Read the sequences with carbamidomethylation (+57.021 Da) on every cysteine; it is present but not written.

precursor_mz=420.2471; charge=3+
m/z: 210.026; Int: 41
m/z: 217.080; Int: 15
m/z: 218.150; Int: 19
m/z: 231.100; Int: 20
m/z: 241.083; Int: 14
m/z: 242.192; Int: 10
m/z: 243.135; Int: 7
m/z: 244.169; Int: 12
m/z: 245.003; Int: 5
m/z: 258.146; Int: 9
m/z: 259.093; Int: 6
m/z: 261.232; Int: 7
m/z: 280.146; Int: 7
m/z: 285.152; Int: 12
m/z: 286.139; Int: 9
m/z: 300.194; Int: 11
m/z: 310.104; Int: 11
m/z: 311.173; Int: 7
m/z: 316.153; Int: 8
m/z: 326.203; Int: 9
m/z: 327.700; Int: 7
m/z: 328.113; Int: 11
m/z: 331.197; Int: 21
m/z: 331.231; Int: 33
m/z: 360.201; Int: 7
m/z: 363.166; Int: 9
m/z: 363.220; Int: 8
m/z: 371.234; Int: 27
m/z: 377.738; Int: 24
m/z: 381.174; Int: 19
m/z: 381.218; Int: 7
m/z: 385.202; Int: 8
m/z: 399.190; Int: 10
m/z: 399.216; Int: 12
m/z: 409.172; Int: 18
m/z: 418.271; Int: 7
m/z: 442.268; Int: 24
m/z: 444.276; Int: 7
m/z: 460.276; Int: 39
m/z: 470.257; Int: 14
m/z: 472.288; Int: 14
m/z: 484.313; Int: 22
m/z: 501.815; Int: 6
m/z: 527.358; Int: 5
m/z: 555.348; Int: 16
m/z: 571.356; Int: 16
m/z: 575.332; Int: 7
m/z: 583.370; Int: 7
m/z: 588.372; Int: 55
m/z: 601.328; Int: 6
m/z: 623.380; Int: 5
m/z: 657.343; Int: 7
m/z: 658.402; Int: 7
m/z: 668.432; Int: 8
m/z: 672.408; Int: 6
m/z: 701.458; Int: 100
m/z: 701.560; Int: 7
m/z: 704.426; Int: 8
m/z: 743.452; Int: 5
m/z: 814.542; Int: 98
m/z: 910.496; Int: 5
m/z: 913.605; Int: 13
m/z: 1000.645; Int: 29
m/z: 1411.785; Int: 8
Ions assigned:
| m/z | ion |
|---|---|
| 218.150 | y2 +AK |
| 331.231 | y3 +L |
| 460.276 | y4 +E |
| 588.372 | y5 +K |
| 701.458 | y6 +L |
| 814.542 | y7 +I |
| 913.605 | y8 +V |
| 1000.645 | y9 +S |
| 259.093 | b2 +EE |
| 442.268 | y4-H2O |
| 571.356 | y5-NH3 |
| 241.083 | b2-H2O |
| 328.113 | b3-H2O |
| 910.496 | b8-H2O |
| 231.100 | a2 |
| 217.080 | ES internal |
| 243.135 | EL internal |
| 258.146 | KE internal |
| 300.194 | SVI internal |
| 316.153 | ESV internal |
| 484.313 | ILKE internal |
Match: EESVILKELAK (0.99)
Modifications: none | Monoisotopic mass: 1257.7180 Da | Precursor mass error: +1.2 ppm | Share of listed intensity explained: 55% | Bond coverage: 8 of 10 | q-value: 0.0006 | Source protein: Large ribosomal subunit protein mL67 (MHR1, Q06630) | Location: 202-212 | Organism: Saccharomyces cerevisiae | Measured neutral mass: 1257.719 Da

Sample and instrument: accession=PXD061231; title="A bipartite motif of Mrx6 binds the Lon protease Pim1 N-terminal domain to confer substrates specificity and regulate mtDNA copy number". Organism(s): Saccharomyces cerevisiae. Sample conditions: material: mitochondria. The sample was digested using trypsin. Analysis was carried out on impact II. Fragments with a clear isotope pattern were recalculated as singly charged ions.